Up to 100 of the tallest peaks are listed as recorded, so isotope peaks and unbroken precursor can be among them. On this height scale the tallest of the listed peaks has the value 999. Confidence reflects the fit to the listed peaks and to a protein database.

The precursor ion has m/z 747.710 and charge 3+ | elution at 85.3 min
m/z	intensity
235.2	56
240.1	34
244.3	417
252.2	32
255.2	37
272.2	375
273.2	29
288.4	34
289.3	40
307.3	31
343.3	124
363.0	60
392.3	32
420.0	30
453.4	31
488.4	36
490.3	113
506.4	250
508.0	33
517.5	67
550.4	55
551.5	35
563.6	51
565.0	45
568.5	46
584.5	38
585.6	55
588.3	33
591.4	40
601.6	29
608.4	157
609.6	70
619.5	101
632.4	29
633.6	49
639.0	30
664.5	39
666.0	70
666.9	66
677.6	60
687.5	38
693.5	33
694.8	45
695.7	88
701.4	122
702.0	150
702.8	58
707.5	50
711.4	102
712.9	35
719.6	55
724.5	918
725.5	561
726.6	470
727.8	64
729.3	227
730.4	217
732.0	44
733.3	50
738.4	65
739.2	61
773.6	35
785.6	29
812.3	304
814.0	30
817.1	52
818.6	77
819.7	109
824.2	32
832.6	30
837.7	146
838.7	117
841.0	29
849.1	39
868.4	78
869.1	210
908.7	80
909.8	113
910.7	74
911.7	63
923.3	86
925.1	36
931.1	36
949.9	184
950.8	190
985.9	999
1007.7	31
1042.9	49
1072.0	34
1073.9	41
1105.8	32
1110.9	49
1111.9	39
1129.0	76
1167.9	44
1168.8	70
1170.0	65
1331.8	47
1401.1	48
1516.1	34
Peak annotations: 244.3 a2, 272.2 b2, 343.3 b3, 488.4 b4-H2O, 506.4 b4, 619.5 b5, 724.5 b15-H2O^2, 812.3 y19^2, 949.9 y21^2, 985.9 y22^2, 1105.8 b11-H2O, 1331.8 y16
Possible identities:
1) (cam)-TLAYLFSGAAAAAEAESGGGGGKK [low]
Precursor neutral mass: 2240.108 Da

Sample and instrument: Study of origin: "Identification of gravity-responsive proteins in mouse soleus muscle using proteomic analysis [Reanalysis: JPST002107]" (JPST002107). The material is from Mus musculus. The peptides result from digestion with trypsin. These are CID spectra acquired on LTQ Orbitrap Elite. Fragments were measured at unit resolution, so match them within 0.5 m/z.